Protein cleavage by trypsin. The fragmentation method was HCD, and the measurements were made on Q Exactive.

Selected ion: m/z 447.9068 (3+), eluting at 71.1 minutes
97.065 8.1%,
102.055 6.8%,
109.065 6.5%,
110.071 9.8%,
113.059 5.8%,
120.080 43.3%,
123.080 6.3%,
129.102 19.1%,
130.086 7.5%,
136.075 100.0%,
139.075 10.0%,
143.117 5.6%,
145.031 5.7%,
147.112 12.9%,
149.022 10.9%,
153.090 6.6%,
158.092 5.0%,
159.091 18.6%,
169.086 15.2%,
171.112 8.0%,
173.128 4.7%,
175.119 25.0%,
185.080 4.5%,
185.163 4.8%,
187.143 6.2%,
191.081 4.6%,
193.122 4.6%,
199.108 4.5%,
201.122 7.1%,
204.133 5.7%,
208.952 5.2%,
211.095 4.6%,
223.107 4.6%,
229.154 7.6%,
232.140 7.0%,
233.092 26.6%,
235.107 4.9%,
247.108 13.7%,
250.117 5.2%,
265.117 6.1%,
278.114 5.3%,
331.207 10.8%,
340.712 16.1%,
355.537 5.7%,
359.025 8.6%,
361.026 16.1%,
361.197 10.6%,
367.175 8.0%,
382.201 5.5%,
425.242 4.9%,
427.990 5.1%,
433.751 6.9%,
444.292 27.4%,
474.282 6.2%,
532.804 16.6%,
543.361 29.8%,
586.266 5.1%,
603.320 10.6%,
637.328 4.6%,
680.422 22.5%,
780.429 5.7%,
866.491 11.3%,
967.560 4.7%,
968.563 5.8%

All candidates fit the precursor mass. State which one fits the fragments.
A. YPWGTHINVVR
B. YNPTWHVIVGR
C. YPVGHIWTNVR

B
Series b and y, matched ions: 1 for A, 12 for B and 1 for C.

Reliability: almost certain, 99%
Identified fragments: y1 175.12 | y2 232.14 | y3 331.21 | y4 444.29 | y5 543.36 | y6 680.42 | y6²⁺ 340.71 | y7 866.49 | y7²⁺ 433.75 | y8 967.56 | y9²⁺ 532.80 | y9³⁺ 355.54 | b2 278.11 | y1-NH3 158.09 | y7-NH3²⁺ 425.24 | a2 250.12 | internal-PT-CO 171.11 | internal-PT 199.11 | imm. H 110.07 | imm. Y 136.08 | imm. W 159.09